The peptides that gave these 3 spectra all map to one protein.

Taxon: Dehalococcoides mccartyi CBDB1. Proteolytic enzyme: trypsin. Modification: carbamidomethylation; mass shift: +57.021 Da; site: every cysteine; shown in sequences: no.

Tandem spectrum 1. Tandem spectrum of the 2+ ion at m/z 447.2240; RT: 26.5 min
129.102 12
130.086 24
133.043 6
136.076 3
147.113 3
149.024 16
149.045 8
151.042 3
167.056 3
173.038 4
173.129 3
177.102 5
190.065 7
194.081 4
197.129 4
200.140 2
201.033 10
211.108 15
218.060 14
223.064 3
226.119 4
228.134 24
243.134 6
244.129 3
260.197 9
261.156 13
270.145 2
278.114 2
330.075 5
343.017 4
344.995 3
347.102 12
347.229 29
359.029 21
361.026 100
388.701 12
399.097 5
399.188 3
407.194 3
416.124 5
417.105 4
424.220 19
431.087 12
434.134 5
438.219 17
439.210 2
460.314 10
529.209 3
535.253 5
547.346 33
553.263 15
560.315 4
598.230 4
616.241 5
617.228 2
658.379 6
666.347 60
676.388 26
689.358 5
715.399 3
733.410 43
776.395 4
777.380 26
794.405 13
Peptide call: CGESISIK
Confidence: near certain, 99%
Alternatives: none
Matched peaks:
129.102 12 y1-H2O
130.086 24 y1-NH3
133.043 6 a1
136.076 3 unassigned
147.113 3 y1
149.024 16 unassigned
149.045 8 unassigned
151.042 3 unassigned
167.056 3 unassigned
173.038 4 unassigned
173.129 3 unassigned
177.102 5 unassigned
190.065 7 a2
194.081 4 unassigned
197.129 4 unassigned
200.140 2 unassigned
201.033 10 unassigned
211.108 15 unassigned
218.060 14 b2
223.064 3 unassigned
226.119 4 unassigned
228.134 24 unassigned
243.134 6 unassigned
244.129 3 unassigned
260.197 9 y2
261.156 13 unassigned
270.145 2 unassigned
278.114 2 unassigned
330.075 5 unassigned
343.017 4 unassigned
344.995 3 unassigned
347.102 12 b3
347.229 29 y3
359.029 21 unassigned
361.026 100 unassigned
388.701 12 unassigned
399.097 5 unassigned
399.188 3 unassigned
407.194 3 unassigned
416.124 5 b4-H2O
417.105 4 unassigned
424.220 19 unassigned
431.087 12 unassigned
434.134 5 b4
438.219 17 precursor-H2O++
439.210 2 unassigned
460.314 10 y4
529.209 3 b5-H2O
535.253 5 unassigned
547.346 33 y5
553.263 15 unassigned
560.315 4 unassigned
598.230 4 unassigned
616.241 5 b6-H2O
617.228 2 unassigned
658.379 6 y6-H2O
666.347 60 unassigned
676.388 26 y6
689.358 5 unassigned
715.399 3 y7-H2O
733.410 43 y7
776.395 4 unassigned
777.380 26 unassigned
794.405 13 unassigned
Probable second peptide in the scan: VQLEYNK (2+), giving 228.134 b2; 261.156 y2; 424.220 y3; 553.263 y4; 666.347 y5; 794.405 y6

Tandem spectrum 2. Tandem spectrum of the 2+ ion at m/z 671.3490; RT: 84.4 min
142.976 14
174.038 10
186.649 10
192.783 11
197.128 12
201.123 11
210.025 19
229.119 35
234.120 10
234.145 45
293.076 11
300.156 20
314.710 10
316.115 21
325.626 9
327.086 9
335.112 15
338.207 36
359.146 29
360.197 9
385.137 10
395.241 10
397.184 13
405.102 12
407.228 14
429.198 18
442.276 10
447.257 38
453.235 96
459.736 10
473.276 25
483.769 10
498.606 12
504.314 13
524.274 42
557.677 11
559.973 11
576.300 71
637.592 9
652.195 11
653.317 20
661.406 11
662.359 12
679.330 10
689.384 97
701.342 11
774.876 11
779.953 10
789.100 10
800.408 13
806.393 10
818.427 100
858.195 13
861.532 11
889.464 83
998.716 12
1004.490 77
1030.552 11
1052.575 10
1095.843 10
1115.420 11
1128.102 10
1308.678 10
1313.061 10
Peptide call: [-17.0265]-QILDAEIENVSK
Confidence: near certain, 99%
Alternatives: none
Matched peaks:
142.976 14 unassigned
174.038 10 unassigned
186.649 10 unassigned
192.783 11 unassigned
197.128 12 a2
201.123 11 internal LD-CO
210.025 19 unassigned
229.119 35 internal LD
234.120 10 unassigned
234.145 45 y2
293.076 11 unassigned
300.156 20 internal LDA
314.710 10 unassigned
316.115 21 internal DAE
325.626 9 unassigned
327.086 9 unassigned
335.112 15 unassigned
338.207 36 b3
359.146 29 unassigned
360.197 9 unassigned
385.137 10 unassigned
395.241 10 unassigned
397.184 13 unassigned
405.102 12 unassigned
407.228 14 unassigned
429.198 18 internal LDAE
442.276 10 unassigned
447.257 38 y4
453.235 96 b4
459.736 10 unassigned
473.276 25 unassigned
483.769 10 unassigned
498.606 12 unassigned
504.314 13 unassigned
524.274 42 b5
557.677 11 unassigned
559.973 11 unassigned
576.300 71 y5
637.592 9 unassigned
652.195 11 unassigned
653.317 20 b6
661.406 11 unassigned
662.359 12 unassigned
679.330 10 unassigned
689.384 97 y6
701.342 11 unassigned
774.876 11 unassigned
779.953 10 unassigned
789.100 10 unassigned
800.408 13 y7-H2O
806.393 10 unassigned
818.427 100 y7
858.195 13 unassigned
861.532 11 unassigned
889.464 83 y8
998.716 12 unassigned
1004.490 77 y9
1030.552 11 unassigned
1052.575 10 unassigned
1095.843 10 unassigned
1115.420 11 unassigned
1128.102 10 unassigned
1308.678 10 unassigned
1313.061 10 unassigned

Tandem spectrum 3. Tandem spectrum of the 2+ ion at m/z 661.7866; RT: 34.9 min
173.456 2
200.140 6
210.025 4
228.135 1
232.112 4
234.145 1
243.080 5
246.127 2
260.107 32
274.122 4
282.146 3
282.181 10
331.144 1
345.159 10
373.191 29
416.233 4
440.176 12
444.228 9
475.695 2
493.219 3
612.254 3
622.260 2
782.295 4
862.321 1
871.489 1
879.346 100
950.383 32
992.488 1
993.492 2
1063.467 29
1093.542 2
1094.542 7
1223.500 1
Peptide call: VCLAPCESACR
Confidence: near certain, 99%
Alternatives: none
Matched peaks:
173.456 2 unassigned
200.140 6 unassigned
210.025 4 unassigned
228.135 1 unassigned
232.112 4 a2
234.145 1 unassigned
243.080 5 unassigned
246.127 2 internal CL-CO
260.107 32 b2
274.122 4 internal CL
282.146 3 unassigned
282.181 10 internal LAP
331.144 1 unassigned
345.159 10 internal CLA
373.191 29 b3
416.233 4 a4
440.176 12 y7++
444.228 9 b4
475.695 2 y8++
493.219 3 y4
612.254 3 y10++
622.260 2 y5
782.295 4 y6
862.321 1 y7-NH3
871.489 1 unassigned
879.346 100 y7
950.383 32 y8
992.488 1 unassigned
993.492 2 unassigned
1063.467 29 y9
1093.542 2 unassigned
1094.542 7 unassigned
1223.500 1 y10

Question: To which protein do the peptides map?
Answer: Hydrogenase subunit (cbdbA849, A0A916KMI7).

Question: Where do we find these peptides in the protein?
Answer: VCLAPCESACR (173-183), CGESISIK (187-194), QILDAEIENVSK (267-278).

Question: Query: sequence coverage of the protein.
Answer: Of the 461 residues in the protein, the peptides cover 31, or 7%.